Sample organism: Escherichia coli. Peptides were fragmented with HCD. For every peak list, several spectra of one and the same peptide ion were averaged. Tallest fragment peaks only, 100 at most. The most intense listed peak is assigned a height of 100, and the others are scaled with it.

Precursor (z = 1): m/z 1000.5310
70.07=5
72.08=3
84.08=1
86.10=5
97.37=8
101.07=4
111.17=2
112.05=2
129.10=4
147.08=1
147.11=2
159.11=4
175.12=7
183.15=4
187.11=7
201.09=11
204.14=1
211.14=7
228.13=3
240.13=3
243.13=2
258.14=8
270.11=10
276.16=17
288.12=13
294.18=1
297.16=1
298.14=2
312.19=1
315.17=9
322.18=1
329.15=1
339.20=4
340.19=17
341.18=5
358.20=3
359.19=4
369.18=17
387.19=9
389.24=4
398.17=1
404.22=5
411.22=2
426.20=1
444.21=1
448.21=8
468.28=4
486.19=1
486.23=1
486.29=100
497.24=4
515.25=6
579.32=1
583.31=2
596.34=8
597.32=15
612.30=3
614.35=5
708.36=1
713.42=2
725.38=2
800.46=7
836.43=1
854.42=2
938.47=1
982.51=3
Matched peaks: 147.11 y1 +K, 276.16 y2 +E, 389.24 y3 +L, 486.29 y4 +P, 614.35 y5 +Q, 713.42 y6 +V, 800.46 y7 +S, 201.09 b2 +AE, 288.12 b3 +S, 387.19 b4 +V, 515.25 b5 +Q, 612.30 b6 +P, 725.38 b7 +L, 854.42 b8 +E, 129.10 y1-H2O, 258.14 y2-H2O, 468.28 y4-H2O, 596.34 y5-H2O, 597.32 y5-NH3, 369.18 b4-H2O, 497.24 b5-H2O, 708.36 b7-NH3, 836.43 b8-H2O, 359.19 a4, 982.51 p-H2O, 159.11 internal-SV-CO, 183.15 internal-PL-CO, 187.11 internal-SV, 211.14 internal-PL, 228.13 internal-VQ, 243.13 internal-LE, 297.16 internal-SVQ-H2O, 315.17 internal-SVQ, 322.18 internal-PLE-H2O, 339.20 internal-QPL, 340.19 internal-PLE, 444.21 internal-ESVQ, 70.07 Imm-P, 72.08 Imm-V, 84.08 Imm-K-NH3, 86.10 Imm-L/I, 101.07 Imm-Q
Match: AESVQPLEK, 0.99
Modifications: none | Chemical formula: C43H73N11O16 | Explained intensity: 82% | Protein match: Ecotin (eco, P23827) | Protein positions: 21-29